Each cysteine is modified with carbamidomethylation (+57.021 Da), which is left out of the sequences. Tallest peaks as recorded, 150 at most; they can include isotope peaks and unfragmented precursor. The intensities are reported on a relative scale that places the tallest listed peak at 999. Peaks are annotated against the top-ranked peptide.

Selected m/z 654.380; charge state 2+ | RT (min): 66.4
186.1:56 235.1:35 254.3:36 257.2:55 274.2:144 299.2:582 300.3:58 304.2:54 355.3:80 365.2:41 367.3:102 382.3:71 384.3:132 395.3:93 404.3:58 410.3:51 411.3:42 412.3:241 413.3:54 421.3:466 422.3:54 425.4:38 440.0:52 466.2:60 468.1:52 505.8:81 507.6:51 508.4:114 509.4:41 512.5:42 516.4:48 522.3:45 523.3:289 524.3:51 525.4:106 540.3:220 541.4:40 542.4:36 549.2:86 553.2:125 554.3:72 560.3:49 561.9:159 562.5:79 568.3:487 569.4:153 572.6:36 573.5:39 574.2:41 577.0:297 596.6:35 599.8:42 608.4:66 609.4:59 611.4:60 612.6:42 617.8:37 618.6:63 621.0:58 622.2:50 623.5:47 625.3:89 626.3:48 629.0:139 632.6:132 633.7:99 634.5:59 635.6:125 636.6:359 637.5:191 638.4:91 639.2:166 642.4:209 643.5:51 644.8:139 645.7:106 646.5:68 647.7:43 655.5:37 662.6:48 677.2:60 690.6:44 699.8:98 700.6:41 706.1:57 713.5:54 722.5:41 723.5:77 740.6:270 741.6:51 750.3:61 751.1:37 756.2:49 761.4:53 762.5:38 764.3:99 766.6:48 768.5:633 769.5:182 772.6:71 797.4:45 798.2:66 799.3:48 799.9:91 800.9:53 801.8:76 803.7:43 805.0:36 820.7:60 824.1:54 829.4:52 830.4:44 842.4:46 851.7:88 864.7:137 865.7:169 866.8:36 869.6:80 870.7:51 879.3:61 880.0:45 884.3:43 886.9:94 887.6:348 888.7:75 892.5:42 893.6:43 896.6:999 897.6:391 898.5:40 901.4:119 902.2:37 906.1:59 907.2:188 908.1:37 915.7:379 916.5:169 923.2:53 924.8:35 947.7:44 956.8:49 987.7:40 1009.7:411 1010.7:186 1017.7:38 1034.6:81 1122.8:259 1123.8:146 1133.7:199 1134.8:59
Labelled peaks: 274.2: y2+, 421.3: y3+, 568.3: y4+, 768.5: y6+, 896.6: y7+, 1009.7: y8+, 1122.8: y9+, 561.9: y9++, 186.1: b2+, 299.2: b3+, 412.3: b4+, 540.3: b5+, 740.6: b7+, 887.6: b8+, 1034.6: b9+, 1133.7: b10+, 257.2: y2-NH3+, 404.3: y3-NH3+, 395.3: b4-NH3+, 523.3: b5-NH3+, 635.6: b6-H2O+, 722.5: b7-H2O+, 723.5: b7-NH3+, 869.6: b8-H2O+, 384.3: a4+, 413.3: b4+ isotope, 422.3: y3+ isotope, 524.3: b5-NH3+ isotope, 541.4: b5+ isotope, 569.4: y4+ isotope, 741.6: b7+ isotope, 769.5: y6+ isotope, 870.7: b8-H2O+ isotope, 888.7: b8+ isotope, 897.6: y7+ isotope, 1010.7: y8+ isotope, 1123.8: y9+ isotope, 1134.8: b10+ isotope
ID: GQLLQLSFFVR (firm, 99%)
Theoretical neutral mass: 1306.7398 Da | Intensity explained: 49% | Backbone bonds with an ion: 8 of 10 | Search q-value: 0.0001 | Observed mass: 1306.745 Da

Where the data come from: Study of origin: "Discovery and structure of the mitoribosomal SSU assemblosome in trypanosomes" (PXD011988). This sample is of Trypanosoma brucei brucei TREU927 origin. The sample: strain: TREU927; material: affinity-purified mitoribosomal small subunit assembly intermediate. Digested with trypsin. What were the spectra measured on? LTQ Orbitrap Elite. Low-resolution MS/MS; allow 0.5 m/z on fragment masses.